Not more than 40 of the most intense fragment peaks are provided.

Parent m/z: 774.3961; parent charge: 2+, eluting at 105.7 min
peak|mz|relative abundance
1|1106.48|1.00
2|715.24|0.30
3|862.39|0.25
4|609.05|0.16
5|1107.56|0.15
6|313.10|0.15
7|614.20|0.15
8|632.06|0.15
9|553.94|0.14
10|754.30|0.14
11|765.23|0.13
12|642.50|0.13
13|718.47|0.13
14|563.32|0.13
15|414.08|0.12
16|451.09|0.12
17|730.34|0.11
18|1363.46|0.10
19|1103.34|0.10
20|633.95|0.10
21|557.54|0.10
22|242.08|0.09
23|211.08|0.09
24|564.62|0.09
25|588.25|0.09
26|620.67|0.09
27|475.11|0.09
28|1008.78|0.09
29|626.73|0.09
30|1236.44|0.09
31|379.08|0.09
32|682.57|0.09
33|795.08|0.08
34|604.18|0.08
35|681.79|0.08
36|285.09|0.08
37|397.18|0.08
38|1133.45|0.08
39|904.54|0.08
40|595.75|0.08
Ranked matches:
1. ALGAEPFFTPAEAAR [very high]
Elemental formula: C71H106N18O21 | Calculated monoisotopic mass: 1546.7780 Da | Precursor error: -0.2 ppm | Cleavages seen: 7 of 14 | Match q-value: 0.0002 | Protein match: 3-Hydroxyisobutyrate dehydrogenase (H16_A3004, Q0K7E1) | Location: 48-62 | Measured neutral mass: 1546.778 Da | Stretches of unproven order: A1-L2, P6-F7, P10-R15
Explained peaks: {"1106.48": "y10", "715.24": "y7", "862.39": "y8", "1107.56": "y10 13C", "313.10": "b4", "614.20": "y6", "553.94": "y10++", "765.23": "precursor-H2O++", "414.08": "a5", "1363.46": "y13", "242.08": "b3", "682.57": "y13++", "285.09": "a4"}

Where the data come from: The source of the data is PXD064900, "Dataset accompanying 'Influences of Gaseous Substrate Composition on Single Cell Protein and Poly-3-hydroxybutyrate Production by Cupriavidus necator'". The sample material stems from Cupriavidus necator H16. Sample conditions: strain: H16 (ATCC 17699); material: cell pellet; medium: defined minimal medium DSM 55 modified. Digest: trypsin. Mass spectrometer used: Orbitrap Fusion Lumos. MS2 resolution: low (0.5 m/z tolerance).